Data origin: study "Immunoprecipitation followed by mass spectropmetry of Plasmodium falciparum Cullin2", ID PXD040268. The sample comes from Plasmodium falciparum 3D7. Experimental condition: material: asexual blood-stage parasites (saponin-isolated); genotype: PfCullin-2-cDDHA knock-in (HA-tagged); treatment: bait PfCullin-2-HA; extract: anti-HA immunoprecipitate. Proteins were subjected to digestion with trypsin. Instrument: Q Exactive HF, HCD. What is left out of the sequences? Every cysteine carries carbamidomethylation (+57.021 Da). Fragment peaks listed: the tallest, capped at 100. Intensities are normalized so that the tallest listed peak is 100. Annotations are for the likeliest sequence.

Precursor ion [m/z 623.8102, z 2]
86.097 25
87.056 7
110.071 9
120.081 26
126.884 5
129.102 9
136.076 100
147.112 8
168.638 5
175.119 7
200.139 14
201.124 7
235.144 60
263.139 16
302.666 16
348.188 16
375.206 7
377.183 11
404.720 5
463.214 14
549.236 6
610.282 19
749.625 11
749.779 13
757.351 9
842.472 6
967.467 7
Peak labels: 147.112 = y1, 348.188 = y3, 463.214 = y4, 610.282 = y5, 757.351 = y6, 263.139 = b2, 377.183 = b3, 129.102 = y1-H2O, 235.144 = a2, 86.097 = imm(L/I), 87.056 = imm(N), 120.081 = imm(F), 136.076 = imm(Y)
Plausible peptides:
1. YVNLFFDNSK, secure
Calculated monoisotopic mass: 1245.6030 Da | Mass error: +2.3 ppm | Protein match: Uncharacterized protein (PF3D7_0922800, C0H552) | Organism: Plasmodium falciparum | Neutral mass: 1245.606 Da | Stretches of unproven order: Y1-V2, N8-S9